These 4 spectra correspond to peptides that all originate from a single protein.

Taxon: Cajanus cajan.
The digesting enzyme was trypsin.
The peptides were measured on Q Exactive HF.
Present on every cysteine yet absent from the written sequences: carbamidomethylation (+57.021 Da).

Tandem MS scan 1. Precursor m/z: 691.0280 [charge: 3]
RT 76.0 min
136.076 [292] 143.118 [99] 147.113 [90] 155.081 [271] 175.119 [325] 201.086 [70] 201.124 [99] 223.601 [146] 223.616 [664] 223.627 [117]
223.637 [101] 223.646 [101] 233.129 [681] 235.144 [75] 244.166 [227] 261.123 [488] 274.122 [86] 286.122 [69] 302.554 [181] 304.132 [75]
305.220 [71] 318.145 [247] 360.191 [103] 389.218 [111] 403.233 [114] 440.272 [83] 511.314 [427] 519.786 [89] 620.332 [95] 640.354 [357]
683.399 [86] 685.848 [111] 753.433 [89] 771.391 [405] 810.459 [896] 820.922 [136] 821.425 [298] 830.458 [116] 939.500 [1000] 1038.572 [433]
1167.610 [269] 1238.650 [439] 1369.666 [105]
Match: LGPYVATMAEVEGLEAHKR
P(correct): 0.99
Annotation:
mz,ion
136.076,Imm-Y
143.118,a2
155.081,GP internal
175.119,y1
201.086,AE internal
233.129,PY-CO internal
261.123,PY internal
286.122,ATM-H2O internal
304.132,ATM internal
318.145,GPY internal
360.191,PYV internal
440.272,y3
511.314,y4
519.786,y9 2+
640.354,y5
753.433,y6
771.391,y14 2+
810.459,y7
820.922,y15 2+
939.500,y8
1038.572,y9
1167.610,y10
1238.650,y11

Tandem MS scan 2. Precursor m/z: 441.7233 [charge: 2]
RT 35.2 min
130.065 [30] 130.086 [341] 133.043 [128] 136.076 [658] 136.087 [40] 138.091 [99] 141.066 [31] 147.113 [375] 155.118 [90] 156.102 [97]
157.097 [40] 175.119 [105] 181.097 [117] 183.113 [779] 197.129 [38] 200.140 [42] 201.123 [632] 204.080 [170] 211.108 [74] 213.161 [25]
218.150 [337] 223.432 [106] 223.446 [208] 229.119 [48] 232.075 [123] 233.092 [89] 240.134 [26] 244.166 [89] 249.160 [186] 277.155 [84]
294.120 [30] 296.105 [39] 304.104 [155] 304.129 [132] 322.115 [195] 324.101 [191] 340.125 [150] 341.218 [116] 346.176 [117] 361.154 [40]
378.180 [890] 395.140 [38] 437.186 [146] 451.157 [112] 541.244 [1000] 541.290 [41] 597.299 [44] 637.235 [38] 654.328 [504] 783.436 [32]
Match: EVLYCAK
P(correct): 0.99
Annotation:
mz,ion
130.086,y1-NH3
133.043,Imm-C(cam)
136.076,Imm-Y
147.113,y1
200.140,y2-H2O
201.123,a2
204.080,CA-CO internal
211.108,b2-H2O
213.161,VL internal
218.150,y2
229.119,b2
232.075,CA internal
249.160,LY-CO internal
277.155,LY internal
296.105,YC-CO internal
324.101,YC internal
361.154,y3-NH3
378.180,y3
395.140,YCA internal
437.186,LYC internal
541.244,y4
654.328,y5

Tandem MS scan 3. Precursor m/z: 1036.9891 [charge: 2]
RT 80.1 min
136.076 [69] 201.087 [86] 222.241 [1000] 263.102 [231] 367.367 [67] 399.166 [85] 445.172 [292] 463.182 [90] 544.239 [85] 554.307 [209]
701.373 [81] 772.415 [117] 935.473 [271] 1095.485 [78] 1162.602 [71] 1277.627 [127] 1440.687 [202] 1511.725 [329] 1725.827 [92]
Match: EAFDVAYDNIYAFHAAQK
P(correct): 0.99
Annotation:
mz,ion
136.076,Imm-Y
201.087,b2
263.102,FD internal
445.172,b4-H2O
463.182,b4
544.239,b5-H2O
554.307,y5
701.373,y6
772.415,y7
935.473,y8
1162.602,y10
1277.627,y11
1440.687,y12
1511.725,y13
1725.827,y15

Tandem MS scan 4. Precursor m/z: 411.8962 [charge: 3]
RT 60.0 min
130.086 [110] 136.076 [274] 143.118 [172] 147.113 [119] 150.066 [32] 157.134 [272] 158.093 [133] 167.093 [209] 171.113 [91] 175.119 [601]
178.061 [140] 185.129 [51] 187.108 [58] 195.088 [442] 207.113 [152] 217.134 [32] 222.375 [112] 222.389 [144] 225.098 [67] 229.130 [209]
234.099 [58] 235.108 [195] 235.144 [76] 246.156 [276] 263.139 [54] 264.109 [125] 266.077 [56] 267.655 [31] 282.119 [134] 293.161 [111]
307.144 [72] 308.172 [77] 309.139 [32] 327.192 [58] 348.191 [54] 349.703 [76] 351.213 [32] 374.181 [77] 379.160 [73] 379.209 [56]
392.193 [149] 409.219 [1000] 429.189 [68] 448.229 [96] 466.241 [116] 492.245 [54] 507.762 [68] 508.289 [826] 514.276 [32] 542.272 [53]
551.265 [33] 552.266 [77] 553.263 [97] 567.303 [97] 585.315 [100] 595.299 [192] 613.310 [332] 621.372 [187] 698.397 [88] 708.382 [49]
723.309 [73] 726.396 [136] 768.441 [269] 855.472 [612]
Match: ALGHSFIVYAR
P(correct): 0.99
Annotation:
mz,ion
136.076,Imm-Y
143.118,LG-CO internal
157.134,a2
158.093,y1-NH3
167.093,GH-CO internal
171.113,LG internal
175.119,y1
185.129,b2
195.088,GH internal
207.113,SF-CO internal
225.098,HS internal
229.130,y2-NH3
235.108,SF internal
235.144,VY-CO internal
246.156,y2
263.139,VY internal
264.109,GHS-H2O internal
282.119,GHS internal
308.172,LGH internal
348.191,SFI internal
351.213,a4
379.209,b4
392.193,y3-NH3
409.219,y3
429.189,GHSF internal
448.229,b5-H2O
466.241,b5
508.289,y4
585.315,a6
595.299,b6-H2O
613.310,b6
621.372,y5
698.397,a7
708.382,b7-H2O
726.396,b7
768.441,y6
855.472,y7

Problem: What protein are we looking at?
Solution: Histidinol dehydrogenase, chloroplastic (KK1_026090, A0A151SB56).

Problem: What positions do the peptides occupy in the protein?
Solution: EAFDVAYDNIYAFHAAQK (117-134), EVLYCAK (203-209), ALGHSFIVYAR (337-347), LGPYVATMAEVEGLEAHKR (439-457).

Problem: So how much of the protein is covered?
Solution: 55 of its 473 residues (12%).